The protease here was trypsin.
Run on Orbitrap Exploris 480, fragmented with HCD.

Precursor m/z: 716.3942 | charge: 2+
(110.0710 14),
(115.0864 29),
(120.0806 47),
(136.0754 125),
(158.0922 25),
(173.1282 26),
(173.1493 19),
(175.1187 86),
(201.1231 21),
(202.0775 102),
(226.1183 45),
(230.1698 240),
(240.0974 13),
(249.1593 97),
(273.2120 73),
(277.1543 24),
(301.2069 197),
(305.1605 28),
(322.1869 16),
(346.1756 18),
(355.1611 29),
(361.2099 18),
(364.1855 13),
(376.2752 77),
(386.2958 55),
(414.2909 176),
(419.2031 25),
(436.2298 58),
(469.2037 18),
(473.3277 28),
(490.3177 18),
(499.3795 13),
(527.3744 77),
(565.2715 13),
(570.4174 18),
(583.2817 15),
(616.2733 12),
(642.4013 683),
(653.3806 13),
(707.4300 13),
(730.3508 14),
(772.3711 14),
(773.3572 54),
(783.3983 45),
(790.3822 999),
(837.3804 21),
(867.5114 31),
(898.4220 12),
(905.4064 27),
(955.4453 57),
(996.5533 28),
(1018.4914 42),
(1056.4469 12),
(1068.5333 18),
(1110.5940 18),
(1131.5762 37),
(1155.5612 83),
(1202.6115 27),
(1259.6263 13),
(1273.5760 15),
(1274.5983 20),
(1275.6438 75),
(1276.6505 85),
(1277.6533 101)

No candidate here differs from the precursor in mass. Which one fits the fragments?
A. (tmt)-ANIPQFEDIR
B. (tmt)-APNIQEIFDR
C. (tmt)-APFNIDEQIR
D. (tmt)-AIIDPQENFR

The answer is (tmt)-AIIDPQENFR, option D. Matched ions (b and y): 3 for A, 3 for B, 3 for C and 15 for D.

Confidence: confident, 99%
Peak labels:
175.1187: y1
322.1869: y2
436.2298: y3
565.2715: y4
790.3822: y6
905.4064: y7
1018.4914: y8
1131.5762: y9
301.2069: b1
414.2909: b2
527.3744: b3
642.4013: b4
867.5114: b6
996.5533: b7
1110.5940: b8
158.0922: y1-NH3
305.1605: y2-NH3
419.2031: y3-NH3
772.3711: y6-H2O
773.3572: y6-NH3
273.2120: a1
386.2958: a2
499.3795: a3
226.1183: internal-PQ
355.1611: internal-PQE
469.2037: internal-PQEN
616.2733: internal-PQENF
120.0806: immonium F
230.1698: intact tag